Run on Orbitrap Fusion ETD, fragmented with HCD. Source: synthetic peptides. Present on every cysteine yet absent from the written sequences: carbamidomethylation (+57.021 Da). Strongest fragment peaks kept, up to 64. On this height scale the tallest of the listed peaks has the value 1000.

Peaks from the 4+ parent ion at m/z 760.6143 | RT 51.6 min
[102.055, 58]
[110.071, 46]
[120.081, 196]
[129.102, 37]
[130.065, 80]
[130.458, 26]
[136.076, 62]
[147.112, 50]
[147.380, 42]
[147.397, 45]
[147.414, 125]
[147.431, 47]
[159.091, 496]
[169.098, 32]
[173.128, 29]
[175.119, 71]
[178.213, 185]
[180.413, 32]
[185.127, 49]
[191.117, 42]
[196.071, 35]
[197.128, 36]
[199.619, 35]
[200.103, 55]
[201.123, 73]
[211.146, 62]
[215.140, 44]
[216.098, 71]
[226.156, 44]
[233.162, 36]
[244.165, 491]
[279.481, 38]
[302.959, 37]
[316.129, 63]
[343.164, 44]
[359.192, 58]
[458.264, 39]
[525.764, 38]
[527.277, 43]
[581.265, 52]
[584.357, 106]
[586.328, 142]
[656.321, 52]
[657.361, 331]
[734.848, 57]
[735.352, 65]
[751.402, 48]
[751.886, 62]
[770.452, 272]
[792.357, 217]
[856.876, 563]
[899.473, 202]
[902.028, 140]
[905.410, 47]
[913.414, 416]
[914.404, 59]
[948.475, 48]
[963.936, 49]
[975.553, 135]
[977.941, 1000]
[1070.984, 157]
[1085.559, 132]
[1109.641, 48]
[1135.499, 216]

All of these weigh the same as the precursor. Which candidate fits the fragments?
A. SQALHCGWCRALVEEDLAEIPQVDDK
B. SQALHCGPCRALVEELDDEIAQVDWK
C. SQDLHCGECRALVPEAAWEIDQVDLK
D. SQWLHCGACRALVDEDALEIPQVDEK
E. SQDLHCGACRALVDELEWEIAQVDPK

Selected: E, SQDLHCGACRALVDELEWEIAQVDPK. Matched b and y ions stand at 2 for A, 2 for B, 4 for C, 2 for D and 18 for E.

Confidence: confident, 99%
Fragment ions: 147.11 is y1, 244.17 is y2, 359.19 is y3, 458.26 is y4, 586.33 is y5, 657.36 is y6, 770.45 is y7, 899.47 is y8, 1085.56 is y9, 216.10 is b2, 581.27 is b5, 734.85 is b13^2, 792.36 is b14^2, 856.88 is b15^2, 913.41 is b16^2, 977.94 is b17^2, 1070.98 is b18^2, 1135.50 is b19^2, 129.10 is y1-H2O, 226.16 is y2-H2O, 185.13 is AL internal, 200.10 is AQ internal, 316.13 is EW internal, 343.16 is QVD internal, 102.06 is immonium E, 110.07 is immonium H, 159.09 is immonium W, 735.35 is b13^2 M+1